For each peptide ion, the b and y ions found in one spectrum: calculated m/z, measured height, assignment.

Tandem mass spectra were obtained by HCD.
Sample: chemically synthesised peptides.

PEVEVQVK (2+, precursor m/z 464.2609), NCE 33
147.113=41 y1
227.103=100 b2
246.181=28 y2
326.171=26 b3
374.240=27 y3
455.214=31 b4
473.308=39 y4
554.282=22 b5
602.351=41 y5
682.341=12 b6
701.419=95 y6
830.462=72 y7

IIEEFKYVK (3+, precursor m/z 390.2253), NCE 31
147.113=87 y1
227.175=19 b2
246.181=35 y2
342.708=20 y5 2+
409.245=82 y3
471.750=30 y7 2+
528.292=18 y8 2+
537.340=42 y4
684.408=73 y5
813.451=100 y6
942.493=100 y7

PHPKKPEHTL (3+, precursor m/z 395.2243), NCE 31
132.102=6 y1
233.150=12 y2
235.119=100 b2
298.656=4 y5 2+
370.208=15 y3
475.277=10 y8 2+
596.304=25 y5
724.399=14 y6
852.494=7 y7

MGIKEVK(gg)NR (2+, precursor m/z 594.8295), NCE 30
175.119=7 y1
189.069=17 b2
289.162=9 y2
302.153=12 b3
430.248=6 b4
444.257=71 y6 2+
500.799=24 y7 2+
529.309=45 y8 2+
531.300=29 y3
559.291=19 b5
630.368=49 y4
658.359=9 b6
759.411=100 y5
887.506=52 y6
900.497=4 b7
1000.590=3 y7
1014.540=3 b8
1057.611=9 y8

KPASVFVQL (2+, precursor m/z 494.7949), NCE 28
132.102=55 y1
226.155=3 b2
242.150=56 b5 2+
260.160=35 y2
297.192=5 b3
315.684=5 b6 2+
359.229=4 y3
365.218=5 b7 2+
384.224=3 b4
429.248=2 b8 2+
483.293=31 b5
630.361=100 b6
729.429=56 b7
857.488=10 b8
860.488=4 y8

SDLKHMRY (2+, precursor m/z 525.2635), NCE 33
182.081=9 y1
203.066=9 b2
303.644=11 y4 2+
316.150=5 b3
338.182=23 y2
367.692=17 y5 2+
424.234=52 y6 2+
434.727=10 b7 2+
469.223=25 y3
481.747=10 y7 2+
581.304=2 b5
606.282=100 y4
712.345=1 b6
734.377=26 y5
847.461=6 y6

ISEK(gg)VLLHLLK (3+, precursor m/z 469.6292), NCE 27
147.113=9 y1
201.123=10 b2
255.674=2 y4 2+
260.197=5 y2
312.216=3 y5 2+
368.758=2 y6 2+
373.281=5 y3
418.292=1 y7 2+
510.340=10 y4
517.803=5 b8 2+
539.361=9 y8 2+
572.304=2 b4
574.345=3 b9 2+
603.882=18 y9 2+
623.424=10 y5
647.398=100 y10 2+
671.372=6 b5
736.508=8 y6
784.456=6 b6
835.576=6 y7
897.540=2 b7
1034.599=3 b8
1147.683=4 b9

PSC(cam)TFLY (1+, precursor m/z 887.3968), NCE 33
182.081=5 y1
185.092=30 b2
295.165=15 y2
345.123=86 b3
446.170=100 b4
593.239=79 b5
706.323=30 b6

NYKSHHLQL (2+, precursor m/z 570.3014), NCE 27
132.102=2 y1
260.160=31 y2
278.114=18 b2
373.245=11 y3
384.183=13 b6 2+
406.208=3 b3
431.748=28 y7 2+
440.725=25 b7 2+
493.241=5 b4
504.754=100 b8 2+
510.303=23 y4
513.280=30 y8 2+
630.299=16 b5
647.362=15 y5
734.394=45 y6
767.358=32 b6
862.489=57 y7
880.442=56 b7
1025.553=4 y8

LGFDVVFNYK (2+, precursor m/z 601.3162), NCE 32
147.113=11 y1
171.113=37 b2
310.176=29 y2
318.181=8 b3
385.216=6 y6 2+
424.219=41 y3
433.208=28 b4
516.263=2 y8 2+
532.277=8 b5
571.287=90 y4
631.345=2 b6
670.356=100 y5
769.424=62 y6
884.451=83 y7
1031.520=28 y8
1088.541=72 y9

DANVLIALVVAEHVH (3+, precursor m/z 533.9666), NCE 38
156.077=63 y1
187.071=89 b2
255.145=31 y2
296.646=5 y5 2+
301.114=100 b3
346.180=11 y6 2+
392.204=54 y3
395.714=9 y7 2+
400.183=33 b4
452.256=6 y8 2+
487.775=8 y9 2+
513.267=16 b5
521.247=31 y4
592.284=80 y5
626.351=7 b6
691.352=99 y6
697.388=8 b7
790.421=58 y7
903.505=27 y8
974.542=41 y9
1087.626=12 y10
1200.710=4 y11